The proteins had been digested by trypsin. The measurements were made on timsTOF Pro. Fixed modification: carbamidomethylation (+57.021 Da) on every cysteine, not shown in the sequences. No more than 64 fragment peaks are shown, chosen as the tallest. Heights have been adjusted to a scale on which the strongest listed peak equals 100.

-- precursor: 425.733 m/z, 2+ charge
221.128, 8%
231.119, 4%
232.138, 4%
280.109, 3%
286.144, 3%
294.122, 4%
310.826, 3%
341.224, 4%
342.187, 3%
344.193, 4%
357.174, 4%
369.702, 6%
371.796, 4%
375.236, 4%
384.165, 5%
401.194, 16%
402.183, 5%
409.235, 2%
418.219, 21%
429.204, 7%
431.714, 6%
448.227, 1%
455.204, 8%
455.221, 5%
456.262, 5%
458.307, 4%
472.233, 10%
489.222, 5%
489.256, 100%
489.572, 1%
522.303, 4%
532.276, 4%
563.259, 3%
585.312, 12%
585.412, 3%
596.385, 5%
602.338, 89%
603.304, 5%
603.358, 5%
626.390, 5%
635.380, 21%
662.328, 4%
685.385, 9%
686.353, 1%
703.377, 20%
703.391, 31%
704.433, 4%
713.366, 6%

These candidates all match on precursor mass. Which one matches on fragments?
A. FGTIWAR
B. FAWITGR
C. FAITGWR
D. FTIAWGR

Choose D, FTIAWGR.

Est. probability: 99%
Peaks accounted for: a2 221.13, y2 232.14, b3-H2O 344.19, y3-NH3 401.19, y3 418.22, y4-NH3 472.23, y4 489.26, y5-NH3 585.31, y5 602.34, y6-H2O 685.39, y6-NH3 686.35, y6 703.39